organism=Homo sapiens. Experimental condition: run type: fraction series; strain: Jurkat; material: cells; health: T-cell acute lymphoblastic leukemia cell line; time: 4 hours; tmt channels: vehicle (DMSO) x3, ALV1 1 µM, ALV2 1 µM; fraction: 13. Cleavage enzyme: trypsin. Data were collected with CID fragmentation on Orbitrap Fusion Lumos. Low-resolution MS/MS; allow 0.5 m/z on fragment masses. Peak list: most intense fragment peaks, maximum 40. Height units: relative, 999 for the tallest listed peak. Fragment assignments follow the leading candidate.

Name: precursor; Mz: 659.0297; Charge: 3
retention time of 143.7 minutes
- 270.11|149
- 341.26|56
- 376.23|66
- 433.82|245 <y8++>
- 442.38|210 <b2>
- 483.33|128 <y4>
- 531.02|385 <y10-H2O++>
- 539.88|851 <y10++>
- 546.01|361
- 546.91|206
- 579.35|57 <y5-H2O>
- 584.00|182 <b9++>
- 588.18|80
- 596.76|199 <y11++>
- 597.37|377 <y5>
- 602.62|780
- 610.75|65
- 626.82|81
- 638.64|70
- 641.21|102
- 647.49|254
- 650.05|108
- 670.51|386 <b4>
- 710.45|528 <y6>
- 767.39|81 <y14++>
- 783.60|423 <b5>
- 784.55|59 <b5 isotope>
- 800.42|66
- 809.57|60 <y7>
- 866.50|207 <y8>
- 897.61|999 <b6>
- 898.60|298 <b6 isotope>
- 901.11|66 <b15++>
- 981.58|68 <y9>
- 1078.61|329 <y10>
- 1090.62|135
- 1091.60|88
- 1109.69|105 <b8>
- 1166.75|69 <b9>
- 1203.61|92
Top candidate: [TMT6plex]-IVPMLNPDGVINGNHR (firm)
Calculated mass: 1974.0672 Da; Protein match: Cytosolic carboxypeptidase 1 (AGTPBP1, Q9UPW5); Species: Homo sapiens; Precursor neutral mass: 1974.067 Da; Order not shown by the fragments: I1-V2, P3-M4, G13-H15